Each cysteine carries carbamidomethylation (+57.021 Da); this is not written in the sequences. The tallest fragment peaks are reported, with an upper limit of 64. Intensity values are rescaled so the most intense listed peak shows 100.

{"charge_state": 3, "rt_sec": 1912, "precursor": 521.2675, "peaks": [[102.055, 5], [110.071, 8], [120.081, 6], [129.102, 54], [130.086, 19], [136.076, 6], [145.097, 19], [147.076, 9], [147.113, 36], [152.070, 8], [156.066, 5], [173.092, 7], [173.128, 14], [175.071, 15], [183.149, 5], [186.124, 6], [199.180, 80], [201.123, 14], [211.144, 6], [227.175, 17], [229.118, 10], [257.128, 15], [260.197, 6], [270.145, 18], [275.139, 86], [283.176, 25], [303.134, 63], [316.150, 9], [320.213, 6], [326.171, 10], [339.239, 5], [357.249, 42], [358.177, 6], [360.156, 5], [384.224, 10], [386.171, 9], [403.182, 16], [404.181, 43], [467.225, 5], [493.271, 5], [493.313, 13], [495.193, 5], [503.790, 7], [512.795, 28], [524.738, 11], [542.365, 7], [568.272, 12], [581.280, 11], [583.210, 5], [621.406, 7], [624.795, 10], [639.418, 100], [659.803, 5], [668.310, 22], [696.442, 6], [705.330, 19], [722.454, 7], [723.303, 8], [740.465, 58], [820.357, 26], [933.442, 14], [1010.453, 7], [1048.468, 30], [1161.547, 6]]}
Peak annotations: -
Ranking: unknown
Observed mass: 1560.781 Da

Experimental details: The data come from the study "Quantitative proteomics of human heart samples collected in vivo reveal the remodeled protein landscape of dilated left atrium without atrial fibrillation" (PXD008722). The sample material stems from Homo sapiens. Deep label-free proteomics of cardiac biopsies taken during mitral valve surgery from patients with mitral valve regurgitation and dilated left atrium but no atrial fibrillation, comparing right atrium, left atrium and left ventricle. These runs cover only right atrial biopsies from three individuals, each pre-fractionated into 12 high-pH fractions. Recorded for this sample: material: right atrium biopsy; clinical group: mitral valve regurgitation; fraction: 7. Digest: trypsin. Instrument = Q Exactive; fragmentation = HCD.